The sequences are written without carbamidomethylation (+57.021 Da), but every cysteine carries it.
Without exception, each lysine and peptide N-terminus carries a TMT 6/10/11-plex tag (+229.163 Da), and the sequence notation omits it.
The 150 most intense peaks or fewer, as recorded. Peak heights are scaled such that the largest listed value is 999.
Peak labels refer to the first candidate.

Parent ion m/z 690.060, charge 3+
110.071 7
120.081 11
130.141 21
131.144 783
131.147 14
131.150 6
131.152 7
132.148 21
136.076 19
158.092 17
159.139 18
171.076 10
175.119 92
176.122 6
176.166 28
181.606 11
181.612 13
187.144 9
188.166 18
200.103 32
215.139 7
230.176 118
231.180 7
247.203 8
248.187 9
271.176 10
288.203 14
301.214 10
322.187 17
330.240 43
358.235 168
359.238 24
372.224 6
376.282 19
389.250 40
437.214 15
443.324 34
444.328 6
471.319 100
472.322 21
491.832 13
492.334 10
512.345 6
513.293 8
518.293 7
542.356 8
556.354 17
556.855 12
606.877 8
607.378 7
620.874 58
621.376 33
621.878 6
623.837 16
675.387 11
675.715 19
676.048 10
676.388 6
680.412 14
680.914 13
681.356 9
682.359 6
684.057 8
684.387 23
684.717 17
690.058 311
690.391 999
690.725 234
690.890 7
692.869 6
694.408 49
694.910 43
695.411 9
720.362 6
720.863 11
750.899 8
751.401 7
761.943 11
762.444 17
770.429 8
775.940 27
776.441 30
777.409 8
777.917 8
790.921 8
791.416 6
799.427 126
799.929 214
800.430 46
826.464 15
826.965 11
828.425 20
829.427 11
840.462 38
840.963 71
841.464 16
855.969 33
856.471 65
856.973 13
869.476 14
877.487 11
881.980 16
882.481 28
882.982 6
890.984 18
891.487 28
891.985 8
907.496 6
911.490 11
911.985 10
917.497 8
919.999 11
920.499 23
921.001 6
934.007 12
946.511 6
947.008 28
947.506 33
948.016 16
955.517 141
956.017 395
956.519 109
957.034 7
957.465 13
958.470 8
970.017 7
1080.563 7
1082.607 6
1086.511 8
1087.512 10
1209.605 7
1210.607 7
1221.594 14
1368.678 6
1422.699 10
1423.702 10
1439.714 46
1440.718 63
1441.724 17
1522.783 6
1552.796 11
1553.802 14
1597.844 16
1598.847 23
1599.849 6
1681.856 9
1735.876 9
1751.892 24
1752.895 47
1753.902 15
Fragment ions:
120.081,immonium F
130.141,reporter
131.144,reporter
131.147,reporter
131.150,reporter
136.076,immonium Y
158.092,y1-NH3
175.119,y1
176.122,y1 isotope
271.176,y2-NH3
288.203,y2
330.240,a1
358.235,b1
359.238,b1 isotope
372.224,y3-NH3
389.250,y3
443.324,a2
444.328,a2 isotope
471.319,b2
472.322,b2 isotope
491.832,b5^2
492.334,b5^2 isotope
518.293,y4
556.354,b6^2
556.855,b6^2 isotope
620.874,b7^2
621.376,b7^2 isotope
621.878,b7^2 2nd isotope
681.356,y5
682.359,y5 isotope
684.057,parent-H2O^3
684.387,parent-NH3^3
684.717,parent-NH3^3 isotope
690.058,parent^3
694.408,b8^2
694.910,b8^2 isotope
695.411,b8^2 2nd isotope
750.899,y10^2
751.401,y10^2 isotope
770.429,int(PGKEE)
775.940,b9^2
776.441,b9^2 isotope
790.921,y11-NH3^2
791.416,y11-NH3^2 isotope
799.427,y11^2
799.929,y11^2 isotope
800.430,y11^2 2nd isotope
828.425,y6
829.427,y6 isotope
840.462,b10^2
840.963,b10^2 isotope
841.464,b10^2 2nd isotope
855.969,y12^2
856.471,y12^2 isotope
856.973,y12^2 2nd isotope
881.980,b11-H2O^2
882.481,b11-NH3^2
882.982,b11-NH3^2 isotope
890.984,b11^2
891.487,b11^2 isotope
891.985,b11^2 2nd isotope
917.497,int(PGKEEF)
957.465,y7
958.470,y7 isotope
1086.511,y8
1087.512,y8 isotope
1597.844,y11
1598.847,y11 isotope
1599.849,y11 2nd isotope
Candidate: QIPGKEEFYETLR, probability 0.99
Molecular formula: C89[13C]8H152N20[15N]2O27
Intensity explained: 50%
Bond coverage: 11 of 12
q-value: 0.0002
Taxon: Escherichia coli
Residues whose order the peaks leave open: G4-K5

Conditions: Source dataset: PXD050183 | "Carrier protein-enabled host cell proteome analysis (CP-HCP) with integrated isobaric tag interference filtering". The analysed material came from Escherichia coli. Digest: trypsin. Spectra were acquired by HCD fragmentation; the instrument was Orbitrap Fusion.